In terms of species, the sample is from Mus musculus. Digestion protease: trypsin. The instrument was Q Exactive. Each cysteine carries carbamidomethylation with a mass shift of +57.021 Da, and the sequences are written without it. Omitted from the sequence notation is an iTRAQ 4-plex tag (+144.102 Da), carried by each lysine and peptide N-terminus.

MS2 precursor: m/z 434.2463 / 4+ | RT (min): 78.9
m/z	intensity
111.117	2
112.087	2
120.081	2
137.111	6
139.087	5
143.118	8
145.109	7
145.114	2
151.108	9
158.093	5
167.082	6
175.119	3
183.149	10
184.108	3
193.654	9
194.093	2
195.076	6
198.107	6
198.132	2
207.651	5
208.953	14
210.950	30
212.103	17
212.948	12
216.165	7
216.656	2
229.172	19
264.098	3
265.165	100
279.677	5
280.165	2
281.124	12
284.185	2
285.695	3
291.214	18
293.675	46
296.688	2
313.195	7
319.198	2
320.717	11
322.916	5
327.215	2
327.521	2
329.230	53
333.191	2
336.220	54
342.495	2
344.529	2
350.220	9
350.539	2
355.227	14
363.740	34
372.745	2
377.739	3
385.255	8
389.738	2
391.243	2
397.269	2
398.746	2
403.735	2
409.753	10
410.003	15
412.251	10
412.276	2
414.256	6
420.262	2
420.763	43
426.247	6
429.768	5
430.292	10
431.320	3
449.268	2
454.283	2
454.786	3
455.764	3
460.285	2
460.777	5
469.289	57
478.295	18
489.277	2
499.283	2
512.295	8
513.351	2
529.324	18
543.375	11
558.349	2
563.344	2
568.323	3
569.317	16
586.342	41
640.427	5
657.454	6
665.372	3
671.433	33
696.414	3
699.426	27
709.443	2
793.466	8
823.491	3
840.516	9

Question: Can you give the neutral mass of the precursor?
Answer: A neutral mass of 1732.956 Da follows from (m/z − 1.00728) × 4.

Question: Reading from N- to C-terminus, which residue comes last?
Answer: Lysine, symbol K.

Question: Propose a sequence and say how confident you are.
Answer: RLDGLPNS(+79.97)PIRK - 99%

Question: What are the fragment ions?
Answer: y1 = 291.214 | y4 = 657.454 | y4 2+ = 329.230 | b1 2+ = 151.108 | b2 2+ = 207.651 | b3 = 529.324 | b3 2+ = 265.165 | b4 = 586.342 | b4 2+ = 293.675 | b5 = 699.426 | b5 2+ = 350.220 | b6 2+ = 398.746 | b7 2+ = 455.764 | y2-NH3 = 430.292 | y3-NH3 = 543.375 | y4-NH3 = 640.427 | y4-NH3 2+ = 320.717 | y5-H3PO4 2+ = 363.740 | y6-H3PO4 = 840.516 | y6-H3PO4 2+ = 420.763 | y7-H3PO4 2+ = 469.289 | b2-NH3 = 397.269 | b3-NH3 = 512.295 | b4-NH3 = 569.317 | b6-H2O 2+ = 389.738 | a4 = 558.349 | a5 = 671.433 | precursor-H3PO4 4+ = 409.753 | internal PN-CO = 184.108 | internal PN = 212.103 | imm. R-NH3 = 112.087 | cleaved tag = 145.109 | precursor-H3PO4 4+ isotope = 410.003

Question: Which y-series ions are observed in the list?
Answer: y1 and y4.

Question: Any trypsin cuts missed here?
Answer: 2 found, after R1 and R11.

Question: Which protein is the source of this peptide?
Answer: ATR-interacting protein (Atrip, Q8BMG1), residues 90 to 101.

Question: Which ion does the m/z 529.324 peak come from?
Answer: m/z 529.324 is identified as b3, representing the first 3 residues (RLD), charge 1+.